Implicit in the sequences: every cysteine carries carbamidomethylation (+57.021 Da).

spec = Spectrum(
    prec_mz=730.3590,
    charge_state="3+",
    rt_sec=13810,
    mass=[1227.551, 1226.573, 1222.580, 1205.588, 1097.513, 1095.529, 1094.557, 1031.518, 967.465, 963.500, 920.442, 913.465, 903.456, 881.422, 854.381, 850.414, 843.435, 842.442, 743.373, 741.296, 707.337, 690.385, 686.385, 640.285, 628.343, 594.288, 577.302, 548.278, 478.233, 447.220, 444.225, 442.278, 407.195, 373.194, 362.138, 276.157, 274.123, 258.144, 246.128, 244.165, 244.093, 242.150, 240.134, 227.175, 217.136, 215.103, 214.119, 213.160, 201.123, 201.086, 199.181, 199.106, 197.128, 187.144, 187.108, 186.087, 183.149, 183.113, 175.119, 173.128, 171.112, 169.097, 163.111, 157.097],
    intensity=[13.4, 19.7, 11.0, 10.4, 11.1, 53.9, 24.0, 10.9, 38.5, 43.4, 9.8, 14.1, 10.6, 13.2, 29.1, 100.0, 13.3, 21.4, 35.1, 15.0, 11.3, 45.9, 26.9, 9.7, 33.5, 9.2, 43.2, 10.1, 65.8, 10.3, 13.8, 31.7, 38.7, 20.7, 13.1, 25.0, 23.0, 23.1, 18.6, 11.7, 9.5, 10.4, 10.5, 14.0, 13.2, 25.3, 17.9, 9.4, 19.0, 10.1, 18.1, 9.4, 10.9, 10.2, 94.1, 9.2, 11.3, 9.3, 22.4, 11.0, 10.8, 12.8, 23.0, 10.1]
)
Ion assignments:
276.157  y2+ +EK
407.195  y3+ +M
478.233  y4+ +A
577.302  y5+ +V
690.385  y6+ +L
850.414  y7+ +C
963.500  y8+ +L
215.103  b2+ +DV
362.138  b3+ +M(+15.99)
741.296  b6+ +QNH
854.381  b7+ +L
967.465  b8+ +L
1095.529  b9+ +Q
1226.573  b10+ +M
258.144  y2-H2O+
187.108  a2+
171.112  internal VA
199.181  internal LL-CO
213.160  internal LV
227.175  internal LL
242.150  internal LQ
246.128  internal LC-CO
274.123  internal LC
444.225  internal CLVA
Peptide candidates: {"DVM(+15.99)QNHLLQMLCLVAMEK": "high"}
Precursor mass error: +1.8 ppm | Intensity explained: 57% | Bond coverage: 13 of 17 | Protein: Glucose-6-phosphate 1-dehydrogenase (G6PD, P11413) | Position in protein: 258-275 | Organism: Homo sapiens | Measured neutral mass: 2188.055 Da

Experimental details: Taxon: Homo sapiens. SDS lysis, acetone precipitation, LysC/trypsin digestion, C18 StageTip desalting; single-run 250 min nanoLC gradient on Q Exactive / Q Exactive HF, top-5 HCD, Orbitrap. Sample conditions: material: cell line; strain: JHOS2. The proteins had been digested by trypsin. Ion dissociation was performed by HCD.